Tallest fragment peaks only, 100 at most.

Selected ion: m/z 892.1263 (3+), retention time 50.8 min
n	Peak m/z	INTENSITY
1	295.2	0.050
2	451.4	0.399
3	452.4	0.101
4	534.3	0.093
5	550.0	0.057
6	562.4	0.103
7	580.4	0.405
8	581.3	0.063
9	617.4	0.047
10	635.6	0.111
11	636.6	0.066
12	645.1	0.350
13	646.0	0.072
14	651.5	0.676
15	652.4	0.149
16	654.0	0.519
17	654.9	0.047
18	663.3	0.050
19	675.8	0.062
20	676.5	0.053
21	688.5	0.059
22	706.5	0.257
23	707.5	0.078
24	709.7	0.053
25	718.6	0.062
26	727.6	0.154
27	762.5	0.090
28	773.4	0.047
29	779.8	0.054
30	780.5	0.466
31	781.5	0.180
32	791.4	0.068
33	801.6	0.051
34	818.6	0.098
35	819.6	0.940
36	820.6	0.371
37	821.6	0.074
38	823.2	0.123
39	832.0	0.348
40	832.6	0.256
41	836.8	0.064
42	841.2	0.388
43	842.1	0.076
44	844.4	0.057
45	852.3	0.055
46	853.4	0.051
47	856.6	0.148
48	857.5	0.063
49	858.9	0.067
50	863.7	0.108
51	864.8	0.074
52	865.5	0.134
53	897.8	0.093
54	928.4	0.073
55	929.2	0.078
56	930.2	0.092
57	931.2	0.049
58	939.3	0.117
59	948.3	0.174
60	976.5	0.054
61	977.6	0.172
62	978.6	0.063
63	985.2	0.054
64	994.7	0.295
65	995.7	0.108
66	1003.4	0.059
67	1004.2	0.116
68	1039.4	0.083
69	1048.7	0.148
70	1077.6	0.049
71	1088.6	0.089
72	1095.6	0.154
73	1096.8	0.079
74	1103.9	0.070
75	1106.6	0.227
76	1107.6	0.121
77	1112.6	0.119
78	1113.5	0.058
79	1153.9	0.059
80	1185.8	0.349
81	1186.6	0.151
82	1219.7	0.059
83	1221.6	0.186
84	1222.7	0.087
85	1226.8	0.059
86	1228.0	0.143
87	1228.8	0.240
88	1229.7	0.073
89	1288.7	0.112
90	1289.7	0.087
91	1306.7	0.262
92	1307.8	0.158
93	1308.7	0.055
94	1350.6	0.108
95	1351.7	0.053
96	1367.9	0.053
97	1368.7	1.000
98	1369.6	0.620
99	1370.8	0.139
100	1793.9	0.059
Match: (+304.21)-TQTAIASEDM(+15.99)PNTLTEAEK(+304.21) (near certain)
Theoretical neutral mass: 2673.3629 Da; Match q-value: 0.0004; Source protein: Spectrin beta chain (Sptbn1, A6JQC5); Residues: 1081-1099; Precursor neutral mass: 2673.357 Da; Residues the ladder does not order: T1-Q2, T3-A4, A6-S7, P11-N12
Ions assigned:
451.4 → y1
452.4 → y1 M+1
534.3 → b2
562.4 → y2-H2O
580.4 → y2
581.3 → y2 M+1
617.4 → b3-H2O
645.1 → y9-H2O++
651.5 → y3
652.4 → y3 M+1
654.0 → y9++
675.8 → b10-H2O++
688.5 → b4-H2O
706.5 → b4
707.5 → b4 M+1
718.6 → y10-H2O++
727.6 → y10++
762.5 → y4-H2O
780.5 → y4
781.5 → y4 M+1
801.6 → b5-H2O
819.6 → b5
820.6 → b5 M+1
832.0 → b13-H2O++
841.2 → b13++
897.8 → b14++
928.4 → y14++
948.3 → b15++
977.6 → b7
978.6 → b7 M+1
985.2 → y15++
994.7 → y6
995.7 → y6 M+1
1077.6 → y7-H2O
1088.6 → b8-H2O
1095.6 → y7
1096.8 → y7 M+1
1106.6 → b8
1107.6 → b8 M+1
1112.6 → b18++
1221.6 → b9
1222.7 → b9 M+1
1288.7 → y9-H2O
1289.7 → y9-H2O M+1
1306.7 → y9
1307.8 → y9 M+1
1368.7 → b10
1369.6 → b10 M+1
1793.9 → b14

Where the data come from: Organism(s): Rattus rattus. Sample conditions: material: INS-1E insulinoma cells; strain: INS-1E. The protein sample was treated with trypsin for digestion. The mass spectrometer used was LTQ Orbitrap Velos, with CID as the fragmentation method. The fragment scans are low resolution (about ±0.5 m/z).